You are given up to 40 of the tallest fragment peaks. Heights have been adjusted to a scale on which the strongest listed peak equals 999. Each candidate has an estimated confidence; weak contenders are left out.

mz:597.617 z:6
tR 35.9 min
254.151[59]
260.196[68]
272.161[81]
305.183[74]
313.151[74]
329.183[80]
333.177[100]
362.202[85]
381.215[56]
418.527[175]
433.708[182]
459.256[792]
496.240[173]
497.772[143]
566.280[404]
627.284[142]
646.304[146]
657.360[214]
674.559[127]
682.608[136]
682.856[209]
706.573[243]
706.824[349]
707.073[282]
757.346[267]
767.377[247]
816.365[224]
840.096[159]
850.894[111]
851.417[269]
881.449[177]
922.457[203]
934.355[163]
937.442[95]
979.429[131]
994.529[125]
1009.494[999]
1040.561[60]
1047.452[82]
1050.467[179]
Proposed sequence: TERDTPGHGSGWAETPRTDRGGDSIGETPTPGASK [60%] / another sequence or form [40%]
Measured neutral mass: 3579.658 Da
Peaks accounted for:
* 305.18 = y3
* 313.15 = int. PGAS
* 329.18 = y7^2+
* 362.20 = y4
* 459.26 = y5
* 646.30 = b18^3+
* 657.36 = y7
* 757.35 = b7
* 767.38 = y23^3+
Further peaks fit a co-eluting peptide: AISAQQVYGEK, 2+, precursor 597.31. Ions: b3 272.16, y3 333.18, y4 496.24, y9 1009.49

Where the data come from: Organism: Mus musculus. Sample details: material: nuclear extract; extract: GFP-trap immunoprecipitate. Protein cleavage by trypsin. The peptide ions were fragmented by HCD; the mass spectrometer was Q Exactive HF-X.